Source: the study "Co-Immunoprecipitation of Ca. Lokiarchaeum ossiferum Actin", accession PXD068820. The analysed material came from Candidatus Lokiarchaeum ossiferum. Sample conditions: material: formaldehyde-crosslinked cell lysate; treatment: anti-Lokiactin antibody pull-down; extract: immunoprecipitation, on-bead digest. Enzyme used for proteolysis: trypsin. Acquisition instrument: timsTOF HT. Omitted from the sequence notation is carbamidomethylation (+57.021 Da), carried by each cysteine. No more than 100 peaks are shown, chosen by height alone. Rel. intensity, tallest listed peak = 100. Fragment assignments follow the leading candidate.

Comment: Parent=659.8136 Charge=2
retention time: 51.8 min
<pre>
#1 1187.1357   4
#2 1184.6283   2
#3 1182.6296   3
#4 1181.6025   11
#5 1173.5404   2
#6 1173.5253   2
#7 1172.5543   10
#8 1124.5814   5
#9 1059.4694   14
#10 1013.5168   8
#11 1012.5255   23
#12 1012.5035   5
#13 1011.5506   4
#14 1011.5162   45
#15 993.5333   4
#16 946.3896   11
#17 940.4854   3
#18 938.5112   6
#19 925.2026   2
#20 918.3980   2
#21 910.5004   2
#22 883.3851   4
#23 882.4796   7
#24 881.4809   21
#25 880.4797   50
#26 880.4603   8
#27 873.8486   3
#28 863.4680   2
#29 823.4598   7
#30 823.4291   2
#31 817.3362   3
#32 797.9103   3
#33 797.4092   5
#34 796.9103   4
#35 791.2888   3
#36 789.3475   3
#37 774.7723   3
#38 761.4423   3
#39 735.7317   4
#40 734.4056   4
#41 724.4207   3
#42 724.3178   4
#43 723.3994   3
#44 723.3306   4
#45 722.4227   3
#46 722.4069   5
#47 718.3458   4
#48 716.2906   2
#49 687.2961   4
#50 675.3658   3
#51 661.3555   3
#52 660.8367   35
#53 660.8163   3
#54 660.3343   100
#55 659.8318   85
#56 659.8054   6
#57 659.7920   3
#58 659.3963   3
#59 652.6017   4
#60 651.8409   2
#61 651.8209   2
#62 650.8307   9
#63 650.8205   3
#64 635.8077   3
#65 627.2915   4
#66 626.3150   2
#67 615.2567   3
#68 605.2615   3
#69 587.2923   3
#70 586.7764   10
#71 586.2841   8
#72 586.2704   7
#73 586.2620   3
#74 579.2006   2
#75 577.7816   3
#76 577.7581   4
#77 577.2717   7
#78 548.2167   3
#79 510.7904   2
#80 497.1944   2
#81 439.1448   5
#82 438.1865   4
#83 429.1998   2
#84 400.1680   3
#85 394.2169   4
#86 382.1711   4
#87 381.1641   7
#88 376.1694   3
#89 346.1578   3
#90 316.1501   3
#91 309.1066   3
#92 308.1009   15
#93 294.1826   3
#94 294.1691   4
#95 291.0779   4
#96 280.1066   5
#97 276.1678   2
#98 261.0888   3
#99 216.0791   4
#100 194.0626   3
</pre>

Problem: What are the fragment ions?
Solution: 294.1826 [y2], 722.4069 [y6], 823.4598 [y7], 880.4797 [y8], 1011.5162 [y9], 586.2841 [y10++], 308.1009 [b2], 439.1448 [b3], 863.4680 [y8-NH3], 577.2717 [y10-H2O++], 577.7581 [y10-NH3++], 579.2006 [b5-H2O], 280.1066 [a2], 316.1501 [internal SDL], 309.1066 [b2 M+1], 1012.5255 [y9 M+1]

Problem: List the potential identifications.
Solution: FCMGTSDLLFK
ID confidence: very high
Further peaks fit a co-eluting peptide: HGWGFTMEILK [z=2] - 381.1641 [b3], 438.1865 [b4], 881.4809 [y7], 946.3896 [b8], 1059.4694 [b9], 1124.5814 [y9], 1172.5543 [b10], 1181.6025 [y10]